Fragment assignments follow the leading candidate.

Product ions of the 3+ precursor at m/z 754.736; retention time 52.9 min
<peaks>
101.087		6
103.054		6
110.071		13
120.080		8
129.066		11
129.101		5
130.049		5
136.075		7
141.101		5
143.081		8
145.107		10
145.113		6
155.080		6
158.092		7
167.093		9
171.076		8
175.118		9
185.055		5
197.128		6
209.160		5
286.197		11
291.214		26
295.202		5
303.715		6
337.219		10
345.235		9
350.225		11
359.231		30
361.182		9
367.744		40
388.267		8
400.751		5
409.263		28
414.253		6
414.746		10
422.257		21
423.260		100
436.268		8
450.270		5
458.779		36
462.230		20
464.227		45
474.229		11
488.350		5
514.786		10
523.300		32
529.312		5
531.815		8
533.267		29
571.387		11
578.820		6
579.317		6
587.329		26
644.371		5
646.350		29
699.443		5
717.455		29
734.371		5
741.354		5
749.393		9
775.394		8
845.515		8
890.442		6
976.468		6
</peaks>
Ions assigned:
b5^2+	423.260
b6^2+	458.779
b7^2+	523.300
b4^2+	359.231
b4	717.455
y5	646.350
y4	533.267
b8^2+	587.329
y3	462.230
b4-18^2+	350.225
b3-18	571.387
b3-18^2+	286.197
b7-17^2+	514.786
b5-17^2+	414.746
y1	175.118
y2	361.182
b5	845.515
y6	775.394
y1-17	158.092
y8	976.468
b8-17^2+ isotope	579.317
b8-17^2+	578.820
b5-18^2+	414.253
b2	488.350
b4-18	699.443
b6-17^2+	450.270
b3^2+	295.202
b1^2+	209.160
Likeliest peptide: [+144.1021]-K[+144.1021]ATQQAEQLSNELATE[+57.0215]R
ID confidence: highly likely
Modifications: an iTRAQ 4-plex tag on the N-terminus, an iTRAQ 4-plex tag on K1 and carbamidomethylation on E16; Calculated mass: 2261.1855 Da; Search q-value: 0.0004; Taxon: Homo sapiens; Precursor neutral mass: 2261.186 Da

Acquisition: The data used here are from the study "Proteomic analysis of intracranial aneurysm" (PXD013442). Species: Homo sapiens. Sample details: material: brain vessel tissue; groups in itraq mix: control and three intracranial aneurysm subgroups (pooled). Digested with trypsin. The spectra come from LTQ Orbitrap, and fragmentation was by HCD.